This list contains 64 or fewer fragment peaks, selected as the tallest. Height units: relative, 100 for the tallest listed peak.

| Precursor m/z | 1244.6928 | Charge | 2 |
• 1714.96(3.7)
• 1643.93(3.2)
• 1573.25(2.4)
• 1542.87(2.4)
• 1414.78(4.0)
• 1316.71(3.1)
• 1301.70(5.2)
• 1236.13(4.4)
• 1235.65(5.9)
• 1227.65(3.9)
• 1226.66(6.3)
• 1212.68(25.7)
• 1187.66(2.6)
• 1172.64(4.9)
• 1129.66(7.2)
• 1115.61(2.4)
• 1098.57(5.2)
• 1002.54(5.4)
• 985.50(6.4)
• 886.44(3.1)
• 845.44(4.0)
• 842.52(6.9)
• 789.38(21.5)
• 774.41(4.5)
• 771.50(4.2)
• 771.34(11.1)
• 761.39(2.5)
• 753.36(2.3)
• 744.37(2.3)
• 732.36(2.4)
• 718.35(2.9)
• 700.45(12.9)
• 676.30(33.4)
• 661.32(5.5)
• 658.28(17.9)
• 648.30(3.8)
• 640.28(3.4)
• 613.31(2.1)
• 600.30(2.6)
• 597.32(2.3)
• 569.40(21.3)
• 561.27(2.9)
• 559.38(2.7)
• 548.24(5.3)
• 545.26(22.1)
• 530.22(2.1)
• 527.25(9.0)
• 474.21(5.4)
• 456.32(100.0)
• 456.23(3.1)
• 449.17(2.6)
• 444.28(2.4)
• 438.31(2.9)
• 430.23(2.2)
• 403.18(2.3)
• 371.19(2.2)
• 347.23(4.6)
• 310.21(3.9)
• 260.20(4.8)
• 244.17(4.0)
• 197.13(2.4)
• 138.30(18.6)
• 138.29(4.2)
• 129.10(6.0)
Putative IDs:
1. ATM(+15.99)EVILATKIEGLGAEADLVTVK, probability 0.90
Formula: C109H190N26O37S
Calculated monoisotopic mass: 2487.3506 Da
Mass error: +8.2 ppm
Bond coverage: 12 of 23
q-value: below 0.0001
Protein match: Large ribosomal subunit protein bL9 (rplI, B2URE5)
Location: 2-25
Neutral mass: 2487.371 Da
Peak identities:
- 347.23: y3
- 559.38: y5
- 1002.54: y10
- 1172.64: y12
- 1301.70: y13
- 1414.78: y14
- 1542.87: y15
- 1643.93: y16
- 1714.96: y17
- 449.17: b4
- 548.24: b5
- 661.32: b6
- 774.41: b7
- 845.44: b8
- 1187.66: b11
- 1316.71: b12
- 129.10: y1-H2O
- 530.22: b5-H2O
- 1212.68: precursor-CH4SO++

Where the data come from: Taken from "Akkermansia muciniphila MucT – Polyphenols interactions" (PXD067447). The sample was prepared from Akkermansia muciniphila ATCC BAA-835. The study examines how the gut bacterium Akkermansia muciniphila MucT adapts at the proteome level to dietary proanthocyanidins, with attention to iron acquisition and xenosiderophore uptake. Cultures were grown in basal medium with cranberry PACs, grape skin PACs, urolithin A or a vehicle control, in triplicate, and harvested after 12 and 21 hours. Experimental condition: strain: MucT (ATCC BAA-835); material: cells; medium: basal medium; treatment: vehicle control; time: 21 h. Protein digestion was performed with trypsin. Peptides were fragmented with HCD and the spectra were recorded on Orbitrap Exploris 480.